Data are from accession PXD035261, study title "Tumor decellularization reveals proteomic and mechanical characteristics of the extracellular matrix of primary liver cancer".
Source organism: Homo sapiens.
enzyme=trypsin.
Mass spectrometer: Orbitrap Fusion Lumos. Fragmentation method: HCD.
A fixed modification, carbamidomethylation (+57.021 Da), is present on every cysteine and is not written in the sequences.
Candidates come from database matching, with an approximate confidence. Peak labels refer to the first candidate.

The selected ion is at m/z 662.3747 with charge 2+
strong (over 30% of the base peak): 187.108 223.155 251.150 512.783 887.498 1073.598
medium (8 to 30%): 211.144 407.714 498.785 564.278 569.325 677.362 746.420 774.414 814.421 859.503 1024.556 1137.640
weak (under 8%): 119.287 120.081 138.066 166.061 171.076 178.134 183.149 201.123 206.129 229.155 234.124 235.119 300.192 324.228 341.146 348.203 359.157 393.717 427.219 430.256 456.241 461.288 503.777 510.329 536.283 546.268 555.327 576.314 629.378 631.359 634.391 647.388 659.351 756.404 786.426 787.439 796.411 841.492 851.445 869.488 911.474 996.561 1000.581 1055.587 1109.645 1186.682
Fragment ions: y2+ +PA at 187.108, y3+ +I at 300.192, y5+ +PI at 510.329, y6+ +H at 647.388, y10+ at 1073.598, y11+ +L at 1186.682, b2+ +HL at 251.150, b3+ +P at 348.203, b6+ +TLD at 677.362, b7+ +H at 814.421, b7++ at 407.714, b8+ +P at 911.474, b8++ at 456.241, b9+ +I at 1024.556, b9++ at 512.783, b10+ +I at 1137.640, b10++ at 569.325, y10-H2O+ at 1055.587, b6-H2O+ at 659.351, b7-H2O+ at 796.411, b9-H2O++ at 503.777, a2+ at 223.155, a7+ at 786.426, a9+ at 996.561, a10+ at 1109.645, internal-LP-CO at 183.149, internal-LP at 211.144, internal-HP at 235.119, internal-PII at 324.228, internal-PTLD at 427.219, internal-HPII at 461.288, internal-PTLDH at 564.278
Leading candidate: HLPTLDHPIIPA
Posterior probability: 0.90
Other possibilities: HLPTDLHPIIPA (0.05)
The peaks leave doubt about the order of one residue pair.
Modifications: none | Calculated monoisotopic mass: 1322.7347 Da | Mass error: +0.1 ppm | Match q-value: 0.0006 | Organism: Homo sapiens | Precursor neutral mass: 1322.735 Da | Peptide ends: one end was not made by the enzyme